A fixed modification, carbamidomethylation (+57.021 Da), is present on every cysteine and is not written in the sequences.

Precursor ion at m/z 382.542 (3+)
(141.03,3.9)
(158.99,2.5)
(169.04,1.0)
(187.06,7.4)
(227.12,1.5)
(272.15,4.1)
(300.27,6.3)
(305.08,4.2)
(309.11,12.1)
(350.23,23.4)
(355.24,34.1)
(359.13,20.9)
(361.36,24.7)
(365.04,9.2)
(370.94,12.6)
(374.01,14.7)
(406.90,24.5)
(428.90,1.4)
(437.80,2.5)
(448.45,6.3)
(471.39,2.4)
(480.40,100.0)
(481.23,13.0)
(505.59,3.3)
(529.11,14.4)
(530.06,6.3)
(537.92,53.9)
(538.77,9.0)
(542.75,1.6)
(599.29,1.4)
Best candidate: ADM[Oxidation]LR[Methyl]GLSPR
Assignment confidence: 0.90
Modified residues: oxidation on M3 and methylation on R5
Theoretical neutral mass: 1144.6023 Da
Bonds covered: 7 of 9
Protein match: Nuclear receptor corepressor 2 (NCOR2, Q9Y618)
Residues: 1707-1716
Species: Homo sapiens
Observed mass: 1144.604 Da
Order taken from the database: G6-L7, P9-R10
Assigned peaks:
(141.03,3.9) "n/a"
(158.99,2.5) "a2"
(169.04,1.0) "n/a"
(187.06,7.4) "b2"
(227.12,1.5) "n/a"
(272.15,4.1) "y2"
(300.27,6.3) "b5-H2O++"
(305.08,4.2) "n/a"
(309.11,12.1) "b5++"
(350.23,23.4) "y6++"
(355.24,34.1) "n/a"
(359.13,20.9) "y3"
(361.36,24.7) "n/a"
(365.04,9.2) "n/a"
(370.94,12.6) "n/a"
(374.01,14.7) "n/a"
(406.90,24.5) "y7++"
(428.90,1.4) "n/a"
(437.80,2.5) "b8++"
(448.45,6.3) "n/a"
(471.39,2.4) "y8-H2O++"
(480.40,100.0) "y8++"
(481.23,13.0) "n/a"
(505.59,3.3) "n/a"
(529.11,14.4) "y5 or y9-H2O++"
(530.06,6.3) "n/a"
(537.92,53.9) "y9++"
(538.77,9.0) "n/a"
(542.75,1.6) "n/a"
(599.29,1.4) "n/a"

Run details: Derived from Homo sapiens. Conditions of this sample: strain: MCF-7; material: cells; extract: immunoprecipitate, in-gel trypsin digest. The protease here was trypsin. Fragment tolerance: 0.5 m/z.